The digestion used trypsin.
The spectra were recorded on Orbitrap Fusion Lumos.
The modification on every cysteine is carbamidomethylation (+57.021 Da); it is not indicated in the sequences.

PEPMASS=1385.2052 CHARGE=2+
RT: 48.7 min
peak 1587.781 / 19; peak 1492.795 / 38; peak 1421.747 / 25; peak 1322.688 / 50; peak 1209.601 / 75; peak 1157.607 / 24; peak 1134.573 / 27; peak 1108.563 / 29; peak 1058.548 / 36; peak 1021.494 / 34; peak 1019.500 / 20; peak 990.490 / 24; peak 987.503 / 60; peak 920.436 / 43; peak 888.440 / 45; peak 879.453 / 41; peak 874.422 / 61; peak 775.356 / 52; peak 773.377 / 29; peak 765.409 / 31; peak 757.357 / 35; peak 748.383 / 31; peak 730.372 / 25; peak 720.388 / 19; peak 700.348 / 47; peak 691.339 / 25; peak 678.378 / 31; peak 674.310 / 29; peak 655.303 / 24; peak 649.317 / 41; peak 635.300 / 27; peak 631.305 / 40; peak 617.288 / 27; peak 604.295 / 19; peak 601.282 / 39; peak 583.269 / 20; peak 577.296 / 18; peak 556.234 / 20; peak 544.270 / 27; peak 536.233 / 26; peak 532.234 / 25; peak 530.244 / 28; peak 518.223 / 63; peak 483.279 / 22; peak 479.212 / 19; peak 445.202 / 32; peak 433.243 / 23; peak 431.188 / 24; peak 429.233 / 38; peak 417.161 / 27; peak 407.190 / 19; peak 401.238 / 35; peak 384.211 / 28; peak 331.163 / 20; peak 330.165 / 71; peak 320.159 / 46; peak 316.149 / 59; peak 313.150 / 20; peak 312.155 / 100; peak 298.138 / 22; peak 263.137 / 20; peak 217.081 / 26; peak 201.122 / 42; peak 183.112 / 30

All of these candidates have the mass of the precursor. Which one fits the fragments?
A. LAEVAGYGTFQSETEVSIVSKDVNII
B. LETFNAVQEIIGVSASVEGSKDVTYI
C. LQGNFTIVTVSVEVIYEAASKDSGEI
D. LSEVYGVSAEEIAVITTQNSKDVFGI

Candidate D.

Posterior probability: 99%
Marked peaks:
183.112 b2-18
201.122 b2
298.138 internal SEV-18
312.155 b3-18
316.149 internal SEV
320.159 internal VYG
330.165 b3
401.238 a4
407.190 internal YGVS
417.161 internal SAEE
429.233 b4
431.188 internal TQNS
445.202 internal TTQN
479.212 internal SEVY
631.305 b6-18
649.317 b6
678.378 y6
720.388 a7
730.372 b7-18
748.383 b7
765.409 y7
879.453 y8
888.440 b9-18
990.490 y9-17
1108.563 y10
1209.601 y11
1322.688 y12
1421.747 y13
1492.795 y14